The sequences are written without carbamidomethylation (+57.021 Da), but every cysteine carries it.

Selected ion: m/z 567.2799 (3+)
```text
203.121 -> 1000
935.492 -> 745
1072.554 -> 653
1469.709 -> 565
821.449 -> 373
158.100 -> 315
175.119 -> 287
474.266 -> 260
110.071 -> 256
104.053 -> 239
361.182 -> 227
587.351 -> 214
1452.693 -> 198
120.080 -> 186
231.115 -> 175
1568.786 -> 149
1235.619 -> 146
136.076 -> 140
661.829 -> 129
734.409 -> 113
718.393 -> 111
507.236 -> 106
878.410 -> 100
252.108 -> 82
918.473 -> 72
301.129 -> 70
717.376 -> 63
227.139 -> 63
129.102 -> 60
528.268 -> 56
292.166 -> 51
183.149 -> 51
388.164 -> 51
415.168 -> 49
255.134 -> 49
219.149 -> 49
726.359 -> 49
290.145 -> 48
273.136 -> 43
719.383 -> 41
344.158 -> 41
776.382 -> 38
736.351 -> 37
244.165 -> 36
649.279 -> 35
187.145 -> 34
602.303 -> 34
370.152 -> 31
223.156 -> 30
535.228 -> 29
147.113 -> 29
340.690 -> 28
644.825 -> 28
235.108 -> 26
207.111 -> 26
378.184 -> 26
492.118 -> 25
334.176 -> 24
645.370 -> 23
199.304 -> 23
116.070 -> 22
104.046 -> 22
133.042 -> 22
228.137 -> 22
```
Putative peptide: MVFSYHNSFLIADR [0.99]
Elemental formula: C78H114N20O21S
Mass error: -0.6 ppm
Matched intensity: 81%
Cleavages seen: 13 of 13
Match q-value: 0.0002
Measured neutral mass: 1698.818 Da
Ions assigned:
m/z 104.053: immonium M
m/z 110.071: immonium H
m/z 120.080: immonium F
m/z 136.076: immonium Y
m/z 175.119: y1+
m/z 203.121: a2+
m/z 207.111: int(FS-CO)
m/z 231.115: b2+
m/z 235.108: int(FS)
m/z 252.108: int(HN)
m/z 273.136: int(YH-CO)
m/z 290.145: y2+
m/z 301.129: int(YH)
m/z 334.176: int(VFS)
m/z 344.158: y3-NH3+
m/z 361.182: y3+
m/z 370.152: int(SYH-H2O)
m/z 378.184: b3+
m/z 388.164: int(SYH)
m/z 474.266: y4+
m/z 528.268: y9-NH3++
m/z 535.228: int(FSYH)
m/z 587.351: y5+
m/z 661.829: y11++
m/z 726.359: y12-H2O++
m/z 734.409: y6+
m/z 776.382: y13-NH3++
m/z 821.449: y7+
m/z 918.473: y8-NH3+
m/z 935.492: y8+
m/z 1072.554: y9+
m/z 1235.619: y10+
m/z 1452.693: y12-NH3+
m/z 1469.709: y12+
m/z 1568.786: y13+

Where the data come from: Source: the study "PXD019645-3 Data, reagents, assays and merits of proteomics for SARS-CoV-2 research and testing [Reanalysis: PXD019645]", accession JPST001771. Sample conditions: material: cells. Proteolytic enzyme: trypsin. The instrument was Orbitrap Fusion Lumos.